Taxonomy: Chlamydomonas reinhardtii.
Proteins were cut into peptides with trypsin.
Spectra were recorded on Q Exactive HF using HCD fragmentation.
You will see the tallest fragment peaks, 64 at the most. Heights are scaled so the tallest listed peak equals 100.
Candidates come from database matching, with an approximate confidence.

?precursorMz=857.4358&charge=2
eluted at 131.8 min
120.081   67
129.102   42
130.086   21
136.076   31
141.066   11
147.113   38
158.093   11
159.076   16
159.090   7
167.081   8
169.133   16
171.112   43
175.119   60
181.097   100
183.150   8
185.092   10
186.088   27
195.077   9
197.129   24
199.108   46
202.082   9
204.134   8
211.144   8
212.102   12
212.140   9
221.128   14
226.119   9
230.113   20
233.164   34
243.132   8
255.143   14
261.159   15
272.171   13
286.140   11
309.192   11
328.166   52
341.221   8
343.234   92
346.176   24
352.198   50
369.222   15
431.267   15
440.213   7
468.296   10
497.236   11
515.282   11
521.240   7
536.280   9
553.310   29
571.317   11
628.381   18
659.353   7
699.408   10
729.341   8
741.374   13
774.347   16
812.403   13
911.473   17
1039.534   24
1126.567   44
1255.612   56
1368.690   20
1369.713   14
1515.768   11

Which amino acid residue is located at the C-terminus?
Arginine (R)

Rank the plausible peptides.
PTFIESGAVAGMPSPPR
Assignment confidence: secure, 99%

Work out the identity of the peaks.
F immonium at 120.081 | y1-NH3 at 158.093 | internal PS-H2O at 167.081 | a2 at 171.112 | y1 at 175.119 | b2-H2O at 181.097 | internal PS at 185.092 | b2 at 199.108 | internal FI-CO at 233.164 | internal IE at 243.132 | y2-NH3 at 255.143 | internal FI at 261.159 | y2 at 272.171 | b3-H2O at 328.166 | b3 at 346.176 | y3-NH3 at 352.198 | y3 at 369.222 | y5-NH3 at 536.280 | y5 at 553.310 | y7 at 741.374 | y8 at 812.403 | y9 at 911.473 | y11 at 1039.534 | y12 at 1126.567 | y13 at 1255.612 | y14 at 1368.690 | y15 at 1515.768

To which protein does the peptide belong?
Cilia- and flagella-associated protein 43 (CFAP43, A8JAF2), residues 1681 to 1697 (shared; other genes: 1).